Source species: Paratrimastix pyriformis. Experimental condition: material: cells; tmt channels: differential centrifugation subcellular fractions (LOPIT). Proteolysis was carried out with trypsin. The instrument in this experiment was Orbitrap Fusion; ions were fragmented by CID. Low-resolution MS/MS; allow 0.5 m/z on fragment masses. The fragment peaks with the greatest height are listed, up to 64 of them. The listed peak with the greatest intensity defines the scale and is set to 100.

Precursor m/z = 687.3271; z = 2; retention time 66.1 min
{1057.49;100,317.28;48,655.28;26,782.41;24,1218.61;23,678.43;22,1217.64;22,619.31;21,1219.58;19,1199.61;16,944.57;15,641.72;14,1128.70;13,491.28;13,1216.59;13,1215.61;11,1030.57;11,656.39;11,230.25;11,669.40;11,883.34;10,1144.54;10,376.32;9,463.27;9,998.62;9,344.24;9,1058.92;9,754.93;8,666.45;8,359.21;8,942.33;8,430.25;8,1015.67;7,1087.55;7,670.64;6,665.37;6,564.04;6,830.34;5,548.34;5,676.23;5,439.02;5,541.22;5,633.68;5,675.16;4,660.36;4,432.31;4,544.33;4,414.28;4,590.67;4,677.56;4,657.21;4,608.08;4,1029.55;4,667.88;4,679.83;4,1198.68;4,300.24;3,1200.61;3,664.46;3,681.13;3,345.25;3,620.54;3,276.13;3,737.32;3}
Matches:
- [+229.1629]-GGFGAYC[+57.0215]DAAR (confidence 0.99)
Modifications: a TMT 6/10/11-plex tag on the N-terminus and carbamidomethylation on C7 | Formula: C56[13C]4H89N16[15N]O18S | Calculated monoisotopic mass: 1372.6397 Da | Intensity explained: 50% | Bonds covered: 10 of 10 | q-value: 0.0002
Explained peaks: 300.24 -> y3-NH3, 317.28 -> y3, 344.24 -> b2, 414.28 -> y4-H2O, 432.31 -> y4, 463.27 -> a3, 491.28 -> b3, 544.33 -> y10^2, 548.34 -> b4, 619.31 -> b5, 678.43 -> parent-H2O^2, 737.32 -> y6-H2O, 782.41 -> b6, 883.34 -> y8, 942.33 -> b7, 1029.55 -> a8, 1030.57 -> y9, 1057.49 -> b8, 1087.55 -> y10, 1128.70 -> b9, 1199.61 -> b10, 1200.61 -> b10 isotope